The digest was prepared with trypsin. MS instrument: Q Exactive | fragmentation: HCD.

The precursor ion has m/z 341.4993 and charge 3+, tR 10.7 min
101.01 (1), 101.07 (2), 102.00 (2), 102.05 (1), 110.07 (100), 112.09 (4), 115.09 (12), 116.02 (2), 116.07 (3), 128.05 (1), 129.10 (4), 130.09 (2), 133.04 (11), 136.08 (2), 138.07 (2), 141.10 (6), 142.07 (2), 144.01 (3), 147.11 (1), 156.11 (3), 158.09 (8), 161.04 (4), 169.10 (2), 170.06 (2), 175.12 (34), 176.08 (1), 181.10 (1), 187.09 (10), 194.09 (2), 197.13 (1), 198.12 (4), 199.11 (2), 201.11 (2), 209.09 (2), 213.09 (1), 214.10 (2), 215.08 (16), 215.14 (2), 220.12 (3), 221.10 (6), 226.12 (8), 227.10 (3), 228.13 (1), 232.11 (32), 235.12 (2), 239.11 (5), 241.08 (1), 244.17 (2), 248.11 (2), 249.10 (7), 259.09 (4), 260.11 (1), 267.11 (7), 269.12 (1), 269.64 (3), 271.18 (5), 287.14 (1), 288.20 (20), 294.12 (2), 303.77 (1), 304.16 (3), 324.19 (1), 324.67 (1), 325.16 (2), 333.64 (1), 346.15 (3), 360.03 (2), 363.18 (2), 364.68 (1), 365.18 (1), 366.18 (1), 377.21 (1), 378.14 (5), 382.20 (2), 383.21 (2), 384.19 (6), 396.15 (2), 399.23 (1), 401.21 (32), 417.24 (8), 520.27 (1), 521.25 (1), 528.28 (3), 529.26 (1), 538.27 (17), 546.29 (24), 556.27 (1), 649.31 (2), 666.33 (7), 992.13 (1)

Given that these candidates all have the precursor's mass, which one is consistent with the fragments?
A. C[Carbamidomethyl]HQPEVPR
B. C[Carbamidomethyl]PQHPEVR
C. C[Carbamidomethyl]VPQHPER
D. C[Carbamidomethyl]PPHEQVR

C, peptide C[Carbamidomethyl]VPQHPER. b and y ions with a match: 1 for A, 2 for B, 9 for C and 2 for D.

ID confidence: confident, 99%
Ion assignments:
101.07 → imm Q
102.05 → imm E
110.07 → imm H
112.09 → imm R-NH3
133.04 → a1
158.09 → y1-NH3
175.12 → y1
197.13 → internal-VP
198.12 → internal-PQ-CO
199.11 → internal-PE-CO
201.11 → y3^2+
209.09 → internal-PE-H2O
226.12 → internal-PQ
227.10 → internal-PE
232.11 → a2
235.12 → internal-HP
260.11 → b2
269.64 → y4^2+
287.14 → y2-NH3
304.16 → y2
324.67 → y5-H2O^2+
325.16 → y5-NH3^2+
363.18 → internal-PQH
382.20 → y6^2+
383.21 → y3-H2O
384.19 → y3-NH3
401.21 → y3
538.27 → y4
649.31 → y5-NH3
666.33 → y5